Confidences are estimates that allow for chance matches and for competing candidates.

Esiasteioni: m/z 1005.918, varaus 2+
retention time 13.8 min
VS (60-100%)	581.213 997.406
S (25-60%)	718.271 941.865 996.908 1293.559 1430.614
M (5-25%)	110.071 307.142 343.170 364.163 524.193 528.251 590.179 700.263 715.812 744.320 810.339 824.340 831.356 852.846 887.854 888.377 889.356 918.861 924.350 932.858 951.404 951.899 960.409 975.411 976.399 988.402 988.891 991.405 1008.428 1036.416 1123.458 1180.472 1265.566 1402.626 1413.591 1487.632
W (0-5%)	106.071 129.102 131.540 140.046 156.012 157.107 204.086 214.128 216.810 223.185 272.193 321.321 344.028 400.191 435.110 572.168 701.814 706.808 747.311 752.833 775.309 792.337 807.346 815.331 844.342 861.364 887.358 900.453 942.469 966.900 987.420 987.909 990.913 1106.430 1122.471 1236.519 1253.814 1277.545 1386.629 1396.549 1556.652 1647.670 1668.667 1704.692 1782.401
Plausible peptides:
  RGEGQSC(+57.02)NFSGLHGC(+57.02)GC(+57.02)K, 99%
Chemical formula: C78H123N29O28S3; Cleavages seen: 16 of 17; Protein: Uncharacterized protein LOC116296194 (LOC116296194, A0A6P8HUF2)
Peak assignments:
110.071 imm(H)
129.102 y1-H2O
214.128 b2
307.142 y2
343.170 b3
364.163 y3
400.191 b4
435.110 internal-GC(+57.02)GC(+57.02)
524.193 y4
528.251 b5
581.213 y5
706.808 b13-H2O^2+
715.812 b13^2+
718.271 y6
744.320 b14^2+
747.311 a7
775.309 b7
815.331 b15-H2O^2+
824.340 b15^2+
831.356 y7
844.342 b16-NH3^2+
852.846 b16^2+
861.364 a8
888.377 y8
889.356 b8
918.861 y17-H2O^2+
924.350 b17-NH3^2+
932.858 b17^2+
975.411 y9
996.908 prec-H2O^2+
997.406 prec-NH3^2+
1008.428 a9
1036.416 b9
1106.430 b10-NH3
1122.471 y10
1123.458 b10
1180.472 b11
1236.519 y11
1265.566 a12
1293.559 b12
1396.549 y12
1402.626 a13
1413.591 b13-NH3
1430.614 b13
1487.632 b14
1647.670 b15
1668.667 y15
1704.692 b16

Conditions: The sample material stems from Actinia fragacea. Experimental condition: extract: SDT buffer protein extract, trypsin digest. For digestion, trypsin was used. What were the spectra measured on? Q Exactive HF.